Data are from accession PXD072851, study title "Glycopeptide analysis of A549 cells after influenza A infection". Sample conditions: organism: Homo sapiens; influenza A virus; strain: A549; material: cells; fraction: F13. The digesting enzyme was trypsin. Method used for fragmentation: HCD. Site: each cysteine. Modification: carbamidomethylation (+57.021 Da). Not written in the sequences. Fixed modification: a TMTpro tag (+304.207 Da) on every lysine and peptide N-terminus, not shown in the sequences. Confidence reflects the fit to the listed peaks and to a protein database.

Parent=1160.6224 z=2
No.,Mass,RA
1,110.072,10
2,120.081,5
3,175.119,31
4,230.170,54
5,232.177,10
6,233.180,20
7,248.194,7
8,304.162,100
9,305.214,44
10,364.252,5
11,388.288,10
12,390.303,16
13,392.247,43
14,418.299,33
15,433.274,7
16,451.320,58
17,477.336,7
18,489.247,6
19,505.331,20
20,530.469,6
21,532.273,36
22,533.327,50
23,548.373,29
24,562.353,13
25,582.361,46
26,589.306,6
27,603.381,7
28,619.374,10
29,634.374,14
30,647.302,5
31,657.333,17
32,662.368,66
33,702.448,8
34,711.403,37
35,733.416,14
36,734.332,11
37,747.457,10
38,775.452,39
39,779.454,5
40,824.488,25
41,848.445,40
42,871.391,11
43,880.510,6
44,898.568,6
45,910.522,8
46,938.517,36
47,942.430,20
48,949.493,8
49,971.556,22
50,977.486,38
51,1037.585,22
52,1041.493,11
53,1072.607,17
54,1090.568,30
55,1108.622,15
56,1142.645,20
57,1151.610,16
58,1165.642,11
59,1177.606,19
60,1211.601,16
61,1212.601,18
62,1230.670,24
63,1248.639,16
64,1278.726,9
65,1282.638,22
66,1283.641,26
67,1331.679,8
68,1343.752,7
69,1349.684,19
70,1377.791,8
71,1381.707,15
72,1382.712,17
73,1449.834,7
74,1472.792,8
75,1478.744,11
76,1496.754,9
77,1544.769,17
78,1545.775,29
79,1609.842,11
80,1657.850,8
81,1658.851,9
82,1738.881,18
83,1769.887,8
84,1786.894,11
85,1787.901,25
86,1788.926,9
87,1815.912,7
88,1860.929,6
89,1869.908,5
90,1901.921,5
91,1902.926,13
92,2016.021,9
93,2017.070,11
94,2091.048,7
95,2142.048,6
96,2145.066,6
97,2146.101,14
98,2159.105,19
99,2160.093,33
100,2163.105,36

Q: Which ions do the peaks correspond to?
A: y1 451.32, y2 582.36, whole tag 305.21, b1 392.25, b6 848.45, b7 977.49, y3 711.40, b8 1090.57, y4 824.49, y8 1230.67, y5 971.56, b2 505.33, b11 1349.68, b9 1177.61, b14 1738.88, y6 1072.61, precursor-H2O^2 1151.61, b10 1248.64, b5 733.42, b3 562.35, b12-H2O 1478.74, b13 1609.84, b4 619.37, b12 1496.75, y10 1472.79, a7 949.49, b11-H2O 1331.68, y9 1343.75, a2 477.34, y14 1815.91, b15 1869.91, a1 364.25, F immonium 120.08

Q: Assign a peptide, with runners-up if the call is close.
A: SLGGNDELSATFLEMK - 0.99

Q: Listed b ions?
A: b1, b2, b3, b4, b5, b6, b7, b8, b9, b10, b11, b12, b13, b14 and b15.